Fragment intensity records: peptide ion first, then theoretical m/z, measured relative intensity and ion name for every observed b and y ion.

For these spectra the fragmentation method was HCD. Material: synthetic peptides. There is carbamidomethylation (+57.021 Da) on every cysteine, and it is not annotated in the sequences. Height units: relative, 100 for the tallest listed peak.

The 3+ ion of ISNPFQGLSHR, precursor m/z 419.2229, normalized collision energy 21
175.119 4 y1
200.109 1 y3²⁺
201.123 19 b2
256.651 1 y4²⁺
285.161 2 y5²⁺
312.178 3 y2
315.166 3 b3
349.191 3 y6²⁺
399.210 14 y3
412.219 3 b4
422.725 6 y7²⁺
471.251 100 y8²⁺
512.294 4 y4
528.273 57 y9²⁺
541.275 1 b10²⁺
559.287 2 b5
569.315 27 y5
571.789 89 y10²⁺
697.374 16 y6
744.367 2 b7
844.442 5 y7
941.495 7 y8

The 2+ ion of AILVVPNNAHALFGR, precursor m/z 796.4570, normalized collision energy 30
175.119 1 y1
185.128 15 b2
232.140 2 y2
298.213 52 b3
379.209 3 y3
397.281 43 b4
443.238 1 y8²⁺
492.293 2 y4
496.349 6 b5
500.260 1 y9²⁺
548.786 42 y10²⁺
563.330 3 y5
593.402 1 b6
598.320 14 y11²⁺
647.854 2 y12²⁺
700.389 4 y6
704.396 4 y13²⁺
760.938 1 y14²⁺
771.426 2 y7
885.469 2 y8
892.525 1 b9
999.512 2 y9
1029.584 1 b10
1096.565 100 y10
1100.621 1 b11
1195.633 21 y11
1213.705 1 b12
1294.702 7 y12
1360.774 1 b13
1407.786 2 y13

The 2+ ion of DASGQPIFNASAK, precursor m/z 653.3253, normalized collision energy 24
147.113 1 y1
187.071 10 b2
218.150 1 y2
274.103 13 b3
305.182 2 y3
331.125 5 b4
375.711 1 y7²⁺
376.219 2 y4
424.237 8 y8²⁺
459.183 23 b5
488.267 1 y9²⁺
490.262 4 y5
516.777 1 y10²⁺
556.236 1 b6
560.293 3 y11²⁺
595.812 1 y12²⁺
637.330 8 y6
669.320 1 b7
750.414 2 y7
816.389 1 b8
847.467 100 y8
930.432 1 b9
975.526 2 y9
1001.469 1 b10
1032.547 5 y10
1088.501 1 b11
1119.579 2 y11
1159.538 1 b12

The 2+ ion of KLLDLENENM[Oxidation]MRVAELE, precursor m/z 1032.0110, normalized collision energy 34
148.060 24 y1
242.186 51 b2
261.145 48 y2
355.270 90 b3
470.297 100 b4
535.280 6 b9²⁺
583.381 40 b5
712.424 30 b6
716.394 39 y6
752.368 17 b12²⁺
826.467 8 b7
837.421 12 b14²⁺
847.434 39 y7
901.942 18 b15²⁺
955.509 8 b8
994.470 9 y8
1108.513 25 y9
1237.555 15 y10
1351.598 20 y11
1480.641 11 y12

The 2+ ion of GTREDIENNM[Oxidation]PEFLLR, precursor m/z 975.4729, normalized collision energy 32
159.076 4 b2
175.119 65 y1
288.203 10 y2
315.178 17 b3
401.287 11 y3
444.220 7 b4
515.233 8 b9²⁺
548.355 47 y4
559.247 100 b5
588.751 5 b10²⁺
672.331 12 b6
774.451 48 y6
801.374 30 b7
818.388 4 y13²⁺
888.417 6 b15²⁺
915.417 12 b8
1029.460 23 b9
1035.529 3 y8
1149.572 10 y9
1176.495 12 b10
1278.615 8 y10
1391.699 7 y11
1402.590 6 b12
1506.726 3 y12
1635.768 3 y13
1775.827 3 b15

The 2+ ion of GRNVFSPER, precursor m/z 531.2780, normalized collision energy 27
175.119 100 y1
214.130 19 b2
328.173 8 b3
379.701 3 b7²⁺
401.214 16 y3
424.717 3 y7²⁺
427.241 6 b4
488.246 25 y4
502.767 15 y8²⁺
574.310 18 b5
635.315 43 y5
661.342 38 b6
734.383 15 y6
848.426 43 y7
887.437 85 b8

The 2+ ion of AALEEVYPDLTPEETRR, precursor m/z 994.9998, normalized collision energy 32
143.081 5 b2
175.119 46 y1
256.166 22 b3
331.220 3 y2
385.208 26 b4
432.268 24 y3
501.272 75 y8²⁺
514.251 65 b5
561.310 15 y4
607.312 54 y10²⁺
613.319 64 b6
688.844 41 y11²⁺
738.378 48 y12²⁺
776.383 28 b7
787.406 29 y6
802.899 50 y13²⁺
867.421 15 y14²⁺
888.453 10 y7
923.963 14 y15²⁺
959.481 9 y16²⁺
988.462 8 b9
1001.537 100 y8
1101.546 3 b10
1116.564 7 y9
1213.617 67 y10
1376.680 24 y11
1475.749 6 y12
1604.792 5 y13
1814.881 6 b16